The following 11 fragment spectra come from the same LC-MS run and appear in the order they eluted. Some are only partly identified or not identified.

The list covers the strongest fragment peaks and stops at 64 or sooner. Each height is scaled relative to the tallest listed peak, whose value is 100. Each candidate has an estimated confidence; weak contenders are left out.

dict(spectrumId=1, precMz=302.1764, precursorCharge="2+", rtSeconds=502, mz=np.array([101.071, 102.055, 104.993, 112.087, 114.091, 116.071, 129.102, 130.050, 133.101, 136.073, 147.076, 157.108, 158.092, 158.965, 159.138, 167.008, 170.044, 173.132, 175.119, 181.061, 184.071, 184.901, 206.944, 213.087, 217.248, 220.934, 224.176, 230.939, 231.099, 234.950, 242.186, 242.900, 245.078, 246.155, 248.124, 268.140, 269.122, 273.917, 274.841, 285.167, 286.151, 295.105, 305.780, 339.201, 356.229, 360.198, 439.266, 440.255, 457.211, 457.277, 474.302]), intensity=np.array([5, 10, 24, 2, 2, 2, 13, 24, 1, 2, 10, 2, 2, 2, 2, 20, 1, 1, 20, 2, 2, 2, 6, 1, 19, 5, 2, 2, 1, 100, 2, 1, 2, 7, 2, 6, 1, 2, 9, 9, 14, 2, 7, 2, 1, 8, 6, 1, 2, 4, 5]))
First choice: no confident match

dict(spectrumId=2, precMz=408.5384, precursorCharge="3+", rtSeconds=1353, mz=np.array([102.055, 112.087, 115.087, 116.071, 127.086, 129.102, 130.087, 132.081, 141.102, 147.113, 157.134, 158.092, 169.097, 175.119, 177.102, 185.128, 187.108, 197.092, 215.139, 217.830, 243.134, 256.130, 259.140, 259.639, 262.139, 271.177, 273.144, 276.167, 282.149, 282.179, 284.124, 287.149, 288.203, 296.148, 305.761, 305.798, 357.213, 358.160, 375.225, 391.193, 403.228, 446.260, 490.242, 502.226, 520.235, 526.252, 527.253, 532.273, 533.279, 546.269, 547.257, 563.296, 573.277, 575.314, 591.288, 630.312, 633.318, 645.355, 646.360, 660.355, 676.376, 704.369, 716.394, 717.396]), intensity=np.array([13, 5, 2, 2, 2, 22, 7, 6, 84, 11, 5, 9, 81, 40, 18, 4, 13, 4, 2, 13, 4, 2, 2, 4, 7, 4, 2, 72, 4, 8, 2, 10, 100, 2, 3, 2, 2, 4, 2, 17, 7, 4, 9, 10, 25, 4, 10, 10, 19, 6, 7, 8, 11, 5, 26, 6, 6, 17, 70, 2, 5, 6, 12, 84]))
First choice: FRE(+57.02)TLEDTR (toss-up, 60%); alternatively (+57.02)-FRETLEDTR (long shot, 10%)
Fragment ions, assuming the first:
y1	175.119
y2	276.167
y3	391.193
y4	520.235
y5	633.318
b3	490.242
b4	591.288
b4^2	296.148
b5	704.369
y1-NH3	158.092
y2-NH3	259.140
y4-H2O	502.226
b2-NH3	287.149
b4-H2O	573.277
a4	563.296
a5	676.376
internal-LED	358.160
imm(E)	102.055
imm(R-NH3)	112.087

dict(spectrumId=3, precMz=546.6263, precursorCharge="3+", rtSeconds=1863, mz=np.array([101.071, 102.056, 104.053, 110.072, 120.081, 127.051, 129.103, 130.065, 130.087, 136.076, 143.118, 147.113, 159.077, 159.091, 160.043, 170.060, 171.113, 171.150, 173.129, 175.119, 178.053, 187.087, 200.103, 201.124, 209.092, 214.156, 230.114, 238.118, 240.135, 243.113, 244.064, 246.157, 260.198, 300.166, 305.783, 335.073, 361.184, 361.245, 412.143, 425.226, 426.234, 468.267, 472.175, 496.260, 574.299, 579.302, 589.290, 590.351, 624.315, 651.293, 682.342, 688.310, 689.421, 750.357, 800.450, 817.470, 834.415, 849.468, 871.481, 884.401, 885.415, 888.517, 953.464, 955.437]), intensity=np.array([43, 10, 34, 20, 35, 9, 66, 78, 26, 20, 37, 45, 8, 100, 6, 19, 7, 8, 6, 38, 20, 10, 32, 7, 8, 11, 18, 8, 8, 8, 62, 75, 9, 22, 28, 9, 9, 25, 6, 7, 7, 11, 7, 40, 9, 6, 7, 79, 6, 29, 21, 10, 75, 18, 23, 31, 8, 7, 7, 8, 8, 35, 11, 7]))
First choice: (+57.02)-NKYGMVAQVTQTLK (toss-up, 50%); alternatively NK(+57.02)YGMVAQVTQTLK (long shot, 20%)
Fragment ions, assuming the first:
y1	147.113
y2	260.198
y3	361.245
y5	590.351
y6	689.421
y7	817.470
y8	888.517
b2	300.166
b5	651.293
b6	750.357
y1-H2O	129.103
y1-NH3	130.087
y7-NH3	800.450
y8-NH3	871.481
imm(Q)	101.071
imm(M)	104.053
imm(Y)	136.076

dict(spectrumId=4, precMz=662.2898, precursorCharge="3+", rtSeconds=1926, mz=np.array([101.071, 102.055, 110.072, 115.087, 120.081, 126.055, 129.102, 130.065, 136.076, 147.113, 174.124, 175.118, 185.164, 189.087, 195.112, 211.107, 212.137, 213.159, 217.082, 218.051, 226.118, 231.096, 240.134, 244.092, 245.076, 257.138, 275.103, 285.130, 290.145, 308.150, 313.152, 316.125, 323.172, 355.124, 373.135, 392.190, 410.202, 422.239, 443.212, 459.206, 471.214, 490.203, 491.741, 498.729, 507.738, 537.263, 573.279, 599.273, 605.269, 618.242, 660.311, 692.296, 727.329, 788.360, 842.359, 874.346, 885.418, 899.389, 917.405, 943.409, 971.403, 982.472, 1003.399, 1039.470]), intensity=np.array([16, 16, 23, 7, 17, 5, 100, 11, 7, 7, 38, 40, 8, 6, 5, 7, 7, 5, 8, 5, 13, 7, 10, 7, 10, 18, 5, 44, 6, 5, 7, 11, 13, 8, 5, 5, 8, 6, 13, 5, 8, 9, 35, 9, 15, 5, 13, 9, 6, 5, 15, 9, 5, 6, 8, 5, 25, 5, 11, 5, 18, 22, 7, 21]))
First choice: not identified

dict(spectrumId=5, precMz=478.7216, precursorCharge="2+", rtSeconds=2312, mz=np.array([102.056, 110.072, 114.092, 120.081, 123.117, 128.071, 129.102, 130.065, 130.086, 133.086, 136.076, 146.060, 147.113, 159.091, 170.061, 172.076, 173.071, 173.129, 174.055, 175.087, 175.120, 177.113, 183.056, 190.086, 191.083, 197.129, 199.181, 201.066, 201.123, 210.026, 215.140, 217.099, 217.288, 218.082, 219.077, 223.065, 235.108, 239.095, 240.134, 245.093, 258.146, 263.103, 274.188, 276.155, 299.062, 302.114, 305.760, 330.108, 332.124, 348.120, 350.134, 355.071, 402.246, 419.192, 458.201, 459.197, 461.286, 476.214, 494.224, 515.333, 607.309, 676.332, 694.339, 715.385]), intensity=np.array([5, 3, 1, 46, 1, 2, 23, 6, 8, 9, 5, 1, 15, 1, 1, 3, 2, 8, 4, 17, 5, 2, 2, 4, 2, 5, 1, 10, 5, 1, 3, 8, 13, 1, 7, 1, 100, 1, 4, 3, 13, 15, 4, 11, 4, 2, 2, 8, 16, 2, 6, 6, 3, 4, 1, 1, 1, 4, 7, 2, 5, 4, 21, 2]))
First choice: DFSLW(+31.99)EK (very likely, 90%)
Mods: dioxidation on W5
Formula: C44H61N9O15
Theoretical neutral mass: 955.4287 Da
From protein: Apolipoprotein B-100 (APOB, P04114)
Location: 3149-3155
Fragment ions:
y1	147.113
y2	276.155
y3	494.224
y4	607.309
y5	694.339
b2	263.103
b3	350.134
y1-H2O	129.102
y1-NH3	130.086
y2-H2O	258.146
y3-H2O	476.214
y5-H2O	676.332
b2-H2O	245.093
b3-H2O	332.124
a2	235.108
internal-SL-CO	173.129
internal-SL	201.123
internal-W(+31.99)E-H2O	330.108
internal-W(+31.99)E	348.120
internal-SLW(+31.99)	419.192
imm(E)	102.056
imm(F)	120.081
imm(W)	159.091

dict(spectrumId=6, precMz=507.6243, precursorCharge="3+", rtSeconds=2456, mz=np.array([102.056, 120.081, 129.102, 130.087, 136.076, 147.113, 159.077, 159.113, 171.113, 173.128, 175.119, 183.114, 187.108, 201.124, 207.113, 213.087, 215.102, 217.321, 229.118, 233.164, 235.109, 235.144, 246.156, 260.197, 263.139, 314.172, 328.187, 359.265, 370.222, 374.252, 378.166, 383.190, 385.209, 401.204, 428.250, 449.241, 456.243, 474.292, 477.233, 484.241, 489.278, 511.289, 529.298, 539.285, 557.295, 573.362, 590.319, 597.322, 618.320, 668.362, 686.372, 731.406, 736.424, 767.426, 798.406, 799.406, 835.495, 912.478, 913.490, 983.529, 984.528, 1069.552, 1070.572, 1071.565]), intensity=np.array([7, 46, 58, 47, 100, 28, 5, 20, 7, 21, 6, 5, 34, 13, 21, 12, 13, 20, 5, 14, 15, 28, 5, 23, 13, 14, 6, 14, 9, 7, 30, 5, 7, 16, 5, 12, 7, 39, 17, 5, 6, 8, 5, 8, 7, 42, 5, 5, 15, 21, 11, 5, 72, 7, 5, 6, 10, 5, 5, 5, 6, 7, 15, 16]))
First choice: VK(+58.01)DLATVYVDVLK (likely, 70%)
Fragment ions:
y1	147.113
y2	260.197
y3	359.265
y4	474.292
y5	573.362
y6	736.424
y7	835.495
b3	401.204
b6	686.372
y1-H2O	129.102
y1-NH3	130.087
b3-H2O	383.190
b6-H2O	668.362
b7-H2O	767.426
internal-TV-CO	173.128
internal-TV-H2O	183.114
internal-VD-CO	187.108
internal-TV	201.124
internal-VD	215.102
internal-DL	229.118
internal-VY-CO	235.144
internal-VY	263.139
internal-VDV	314.172
internal-DVL	328.187
internal-YVD	378.166
internal-VYVD	477.233
imm(Y)	136.076

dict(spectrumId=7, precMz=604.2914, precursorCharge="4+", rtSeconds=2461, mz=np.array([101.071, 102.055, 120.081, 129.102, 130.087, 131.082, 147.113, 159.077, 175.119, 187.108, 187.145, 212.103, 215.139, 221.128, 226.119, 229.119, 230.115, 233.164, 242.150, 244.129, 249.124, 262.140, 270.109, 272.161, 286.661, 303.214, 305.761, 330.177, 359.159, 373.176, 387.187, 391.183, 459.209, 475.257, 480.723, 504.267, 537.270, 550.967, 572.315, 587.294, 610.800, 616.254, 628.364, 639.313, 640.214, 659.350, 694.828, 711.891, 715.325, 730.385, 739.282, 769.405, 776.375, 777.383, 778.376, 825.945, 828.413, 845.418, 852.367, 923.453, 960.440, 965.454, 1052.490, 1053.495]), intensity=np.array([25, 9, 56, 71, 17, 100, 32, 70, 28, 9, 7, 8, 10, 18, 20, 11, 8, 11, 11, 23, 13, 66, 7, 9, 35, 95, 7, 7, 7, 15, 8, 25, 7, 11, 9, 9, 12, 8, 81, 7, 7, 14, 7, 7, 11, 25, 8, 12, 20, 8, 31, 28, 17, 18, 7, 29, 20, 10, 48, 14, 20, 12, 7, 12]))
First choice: DKDQEVLLQTFLDDASPGDKR with an aluminium ion in place of three protons (+23.958 Da) (unlocalised) (very likely, 90%)
From protein: Apolipoprotein B-100 (APOB, P04114)
Location: 538-558
Fragment ions:
y1	175.119
y2	303.214
y4	475.257
y5	572.315
y5^2	286.661
y6	659.350
y6^2	330.177
y7	730.385
y8	845.418
y9	960.440
y9^2	480.723
y10^2	537.270
y11^2	610.800
b2	244.129
b3	359.159
b5	640.214
b6	739.282
b7	852.367
b8	965.454
b2-H2O	226.119
b13-H2O^2	776.375
internal-AS-CO	131.082
internal-AS	159.077
internal-QT-H2O	212.103
internal-TF-CO	221.128
internal-LD	229.119
internal-QT	230.115
internal-LQ	242.150
internal-TF	249.124
internal-PGD	270.109
imm(Q)	101.071
imm(F)	120.081

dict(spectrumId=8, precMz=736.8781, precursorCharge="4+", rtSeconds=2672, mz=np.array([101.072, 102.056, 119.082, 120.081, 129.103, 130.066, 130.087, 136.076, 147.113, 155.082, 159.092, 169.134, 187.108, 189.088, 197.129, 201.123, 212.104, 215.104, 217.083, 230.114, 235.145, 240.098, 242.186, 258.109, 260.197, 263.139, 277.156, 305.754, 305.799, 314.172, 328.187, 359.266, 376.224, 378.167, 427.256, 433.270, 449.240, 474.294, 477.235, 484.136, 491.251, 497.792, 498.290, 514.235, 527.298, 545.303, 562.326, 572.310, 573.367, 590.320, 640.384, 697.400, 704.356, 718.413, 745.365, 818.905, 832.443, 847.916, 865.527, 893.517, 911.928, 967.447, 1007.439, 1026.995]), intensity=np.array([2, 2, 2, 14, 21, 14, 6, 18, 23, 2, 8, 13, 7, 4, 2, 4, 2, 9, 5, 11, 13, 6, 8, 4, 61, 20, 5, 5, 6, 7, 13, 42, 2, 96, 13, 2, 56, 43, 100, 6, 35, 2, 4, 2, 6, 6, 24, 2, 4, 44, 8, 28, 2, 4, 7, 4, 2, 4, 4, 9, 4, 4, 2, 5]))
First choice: LREQLGPVTQE(+57.02)FWDNLEKETEGLR (toss-up, 40%)
Fragment ions:
y6	704.356
y7	832.443
y12^2	745.365
y13^2	818.905
y14^2	911.928
b4	527.298
b5	640.384
b6	697.400
b8	893.517
b9^2	497.792
y15-NH3^2	967.447
a8	865.527
imm(Q)	101.072
imm(E)	102.056
imm(F)	120.081
imm(W)	159.092

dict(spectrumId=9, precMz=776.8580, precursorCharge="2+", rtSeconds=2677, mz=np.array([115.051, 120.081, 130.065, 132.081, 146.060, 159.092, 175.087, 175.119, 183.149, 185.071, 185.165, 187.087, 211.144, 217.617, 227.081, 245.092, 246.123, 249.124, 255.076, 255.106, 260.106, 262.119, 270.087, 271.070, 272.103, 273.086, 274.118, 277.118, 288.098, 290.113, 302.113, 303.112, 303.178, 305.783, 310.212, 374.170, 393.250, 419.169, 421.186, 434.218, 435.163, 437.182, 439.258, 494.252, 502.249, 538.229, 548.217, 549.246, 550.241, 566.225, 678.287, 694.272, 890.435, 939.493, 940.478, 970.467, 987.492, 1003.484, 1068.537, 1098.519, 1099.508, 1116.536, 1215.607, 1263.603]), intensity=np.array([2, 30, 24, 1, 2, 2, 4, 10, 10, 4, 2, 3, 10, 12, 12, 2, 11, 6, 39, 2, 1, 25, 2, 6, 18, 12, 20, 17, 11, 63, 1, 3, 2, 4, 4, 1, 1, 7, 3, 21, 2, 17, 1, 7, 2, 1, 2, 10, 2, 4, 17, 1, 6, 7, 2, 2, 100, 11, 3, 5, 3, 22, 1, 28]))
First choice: SW(+15.99)FEPLVEDMQR (likely, 75%)
Fragment ions:
y1	175.119
y2	303.178
y3	434.218
y4	549.246
y5	678.287
y7	890.435
y8	987.492
y8^2	494.252
y9	1116.536
y10	1263.603
b2	290.113
b3	437.182
b4	566.225
y8-NH3	970.467
y9-H2O	1098.519
y9-NH3	1099.508
b2-H2O	272.103
b3-H2O	419.169
b4-H2O	548.217
a2	262.119
a4	538.229
internal-PL-CO	183.149
internal-PL	211.144
internal-FE-CO	249.124
internal-MQ	260.106
internal-FE	277.118
internal-PLV	310.212
internal-FEP	374.170
internal-EPLV	439.258
imm(F)	120.081
imm(W)	159.092

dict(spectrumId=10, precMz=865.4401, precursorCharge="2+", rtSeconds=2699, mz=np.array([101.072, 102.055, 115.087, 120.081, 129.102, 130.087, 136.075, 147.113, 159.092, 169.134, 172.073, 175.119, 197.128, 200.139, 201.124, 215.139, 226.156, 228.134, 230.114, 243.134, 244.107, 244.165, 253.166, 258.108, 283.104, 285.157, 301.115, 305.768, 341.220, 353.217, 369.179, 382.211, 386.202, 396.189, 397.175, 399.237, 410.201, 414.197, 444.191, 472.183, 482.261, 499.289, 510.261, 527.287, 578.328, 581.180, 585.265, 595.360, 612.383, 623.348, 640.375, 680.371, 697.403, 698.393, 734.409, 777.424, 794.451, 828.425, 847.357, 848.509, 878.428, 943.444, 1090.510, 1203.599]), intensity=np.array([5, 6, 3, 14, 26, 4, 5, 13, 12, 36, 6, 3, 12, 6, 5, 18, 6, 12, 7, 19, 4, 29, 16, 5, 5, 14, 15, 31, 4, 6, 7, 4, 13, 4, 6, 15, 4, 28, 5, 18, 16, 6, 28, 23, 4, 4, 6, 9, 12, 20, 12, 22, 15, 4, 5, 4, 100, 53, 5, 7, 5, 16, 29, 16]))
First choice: IEGNLIFDPN(-17.03)NYLPK (long shot, 35%); alternatively IEGNLIFDPNN(-17.03)YLPK (long shot, 35%)
Fragment ions, assuming the first:
y1	147.113
y2	244.165
y7	828.425
y8	943.444
y9	1090.510
y10	1203.599
b2	243.134
b4	414.197
b5	527.287
b6	640.375
y1-H2O	129.102
y1-NH3	130.087
y2-H2O	226.156
b4-H2O	396.189
b4-NH3	397.175
b5-NH3	510.261
b6-NH3	623.348
a2	215.139
a4	386.202
a5	499.289
internal-EGN-H2O	283.104
internal-GNL	285.157
internal-EGN	301.115
internal-NLI	341.220
internal-PN(-17.03)NY	472.183
internal-PN(-17.03)NYL	585.265
imm(E)	102.055
imm(F)	120.081
imm(Y)	136.075

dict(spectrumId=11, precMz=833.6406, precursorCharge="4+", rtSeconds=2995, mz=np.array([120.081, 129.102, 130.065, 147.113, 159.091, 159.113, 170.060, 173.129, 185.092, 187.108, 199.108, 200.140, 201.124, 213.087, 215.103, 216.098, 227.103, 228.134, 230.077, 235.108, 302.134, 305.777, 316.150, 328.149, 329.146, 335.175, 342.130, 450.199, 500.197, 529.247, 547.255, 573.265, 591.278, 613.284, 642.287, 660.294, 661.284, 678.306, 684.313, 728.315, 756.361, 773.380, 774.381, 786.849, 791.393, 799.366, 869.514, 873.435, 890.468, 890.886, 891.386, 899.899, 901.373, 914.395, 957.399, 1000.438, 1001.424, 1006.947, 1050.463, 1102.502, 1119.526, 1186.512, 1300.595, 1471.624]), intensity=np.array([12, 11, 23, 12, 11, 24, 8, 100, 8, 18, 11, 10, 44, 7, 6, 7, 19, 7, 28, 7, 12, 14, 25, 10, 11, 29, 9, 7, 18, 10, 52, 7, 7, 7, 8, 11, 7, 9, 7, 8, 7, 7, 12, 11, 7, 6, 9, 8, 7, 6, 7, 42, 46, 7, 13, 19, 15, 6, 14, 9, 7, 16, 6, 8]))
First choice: SLDFNTLVDNISVDPETGDLWVGC(+57.02)HPN(+0.98)GMK (near certain, 99%)
Mods: carbamidomethylation on C24 and deamidation on N27
Formula: C144H219N37O50S2
Theoretical neutral mass: 3330.5173 Da
From protein: Serum paraoxonase/arylesterase 1 (PON1, P27169)
Location: 261-290
Fragment ions:
y1	147.113
y3	335.175
y4	450.199
y5	547.255
y6	684.313
y8	901.373
y9	1000.438
y10	1186.512
y14^2	786.849
y16^2	899.899
y18^2	1006.947
y19^2	1050.463
b2	201.124
b3	316.150
b6	678.306
b7	791.393
b8	890.468
b10	1119.526
y1-H2O	129.102
y16-H2O^2	890.886
y16-NH3^2	891.386
b6-H2O	660.294
b6-NH3	661.284
b7-H2O	773.380
b8-NH3	873.435
b10-NH3	1102.502
a2	173.129
internal-SV-CO	159.113
internal-DP-CO	185.092
internal-SV	187.108
internal-PE-CO	199.108
internal-NI-CO	200.140
internal-DP	213.087
internal-VD	215.103
internal-NT	216.098
internal-PE	227.103
internal-NI	228.134
internal-DN	230.077
internal-SVD	302.134
internal-PET	328.149
internal-VDN	329.146
internal-DPE	342.130
internal-PETGD	500.197
internal-PETGDL	613.284
imm(F)	120.081
imm(W)	159.091

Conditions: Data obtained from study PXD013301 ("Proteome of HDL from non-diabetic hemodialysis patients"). Biological source: Homo sapiens. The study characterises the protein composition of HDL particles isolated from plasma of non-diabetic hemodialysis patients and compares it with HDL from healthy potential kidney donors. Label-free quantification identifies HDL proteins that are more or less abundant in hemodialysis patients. Sample conditions: material: HDL from plasma; clinical group: hemodialysis, non-diabetic. The sample was digested using trypsin. Instrument: Q Exactive.